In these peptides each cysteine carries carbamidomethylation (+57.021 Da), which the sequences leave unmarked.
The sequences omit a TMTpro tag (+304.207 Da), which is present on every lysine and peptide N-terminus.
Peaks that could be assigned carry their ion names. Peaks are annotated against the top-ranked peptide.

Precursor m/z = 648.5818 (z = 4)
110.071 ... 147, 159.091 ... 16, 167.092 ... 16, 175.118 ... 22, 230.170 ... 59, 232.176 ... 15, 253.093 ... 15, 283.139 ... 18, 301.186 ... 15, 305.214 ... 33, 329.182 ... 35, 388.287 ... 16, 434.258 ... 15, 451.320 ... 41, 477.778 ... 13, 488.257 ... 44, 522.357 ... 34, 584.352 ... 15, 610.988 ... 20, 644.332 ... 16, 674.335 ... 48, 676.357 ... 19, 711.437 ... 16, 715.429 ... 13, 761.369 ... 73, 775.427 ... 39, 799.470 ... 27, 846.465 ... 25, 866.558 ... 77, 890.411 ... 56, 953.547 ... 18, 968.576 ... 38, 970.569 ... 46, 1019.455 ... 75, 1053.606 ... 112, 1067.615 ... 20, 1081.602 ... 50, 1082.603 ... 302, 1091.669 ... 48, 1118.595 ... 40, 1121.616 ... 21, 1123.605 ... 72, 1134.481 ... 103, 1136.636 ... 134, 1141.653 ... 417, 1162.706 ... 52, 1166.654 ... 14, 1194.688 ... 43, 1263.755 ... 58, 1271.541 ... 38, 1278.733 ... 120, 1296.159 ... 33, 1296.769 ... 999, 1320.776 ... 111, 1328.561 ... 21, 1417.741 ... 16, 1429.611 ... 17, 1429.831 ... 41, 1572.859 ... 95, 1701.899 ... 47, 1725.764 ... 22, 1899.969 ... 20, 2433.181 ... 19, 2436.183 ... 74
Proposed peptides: unassigned
Measured neutral mass: 2590.298 Da

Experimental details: Protease: trypsin. Recorded on Orbitrap Exploris 480. The software merged each recognised isotope cluster into one peak at charge 1.